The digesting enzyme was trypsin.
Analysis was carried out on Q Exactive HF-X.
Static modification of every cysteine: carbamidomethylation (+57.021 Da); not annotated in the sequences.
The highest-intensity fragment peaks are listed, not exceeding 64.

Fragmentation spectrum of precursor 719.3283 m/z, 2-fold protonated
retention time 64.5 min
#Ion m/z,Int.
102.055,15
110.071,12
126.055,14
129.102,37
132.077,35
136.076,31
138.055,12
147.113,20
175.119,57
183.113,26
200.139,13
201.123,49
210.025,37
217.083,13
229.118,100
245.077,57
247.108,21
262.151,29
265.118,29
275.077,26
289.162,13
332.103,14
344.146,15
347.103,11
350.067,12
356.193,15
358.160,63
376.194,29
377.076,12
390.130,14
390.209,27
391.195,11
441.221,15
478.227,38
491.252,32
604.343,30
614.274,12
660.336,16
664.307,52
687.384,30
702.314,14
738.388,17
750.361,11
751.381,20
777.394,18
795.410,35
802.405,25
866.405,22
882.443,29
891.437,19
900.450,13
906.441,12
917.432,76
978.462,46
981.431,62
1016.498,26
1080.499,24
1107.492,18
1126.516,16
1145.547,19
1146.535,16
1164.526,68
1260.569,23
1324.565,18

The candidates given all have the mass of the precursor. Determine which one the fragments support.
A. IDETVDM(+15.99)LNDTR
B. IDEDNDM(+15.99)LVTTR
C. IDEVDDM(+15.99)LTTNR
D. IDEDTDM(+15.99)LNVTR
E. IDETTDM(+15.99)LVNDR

Option C, IDEVDDM(+15.99)LTTNR. Ion types: b and y; matched: 6 for A, 5 for B, 13 for C, 5 for D and 5 for E.

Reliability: 99%
Fragment ions:
* 102.055 = imm. E
* 175.119 = y1
* 201.123 = a2
* 229.118 = b2
* 289.162 = y2
* 344.146 = int. DEV
* 358.160 = b3
* 376.194 = y6^2
* 390.209 = y3
* 491.252 = y4
* 604.343 = y5
* 751.381 = y6
* 802.405 = y7-CH4SO
* 866.405 = y7
* 917.432 = y8-CH4SO
* 981.431 = y8
* 1016.498 = y9-CH4SO
* 1080.499 = y9
* 1145.547 = y10-CH4SO
* 1260.569 = y11-CH4SO
* 1324.565 = y11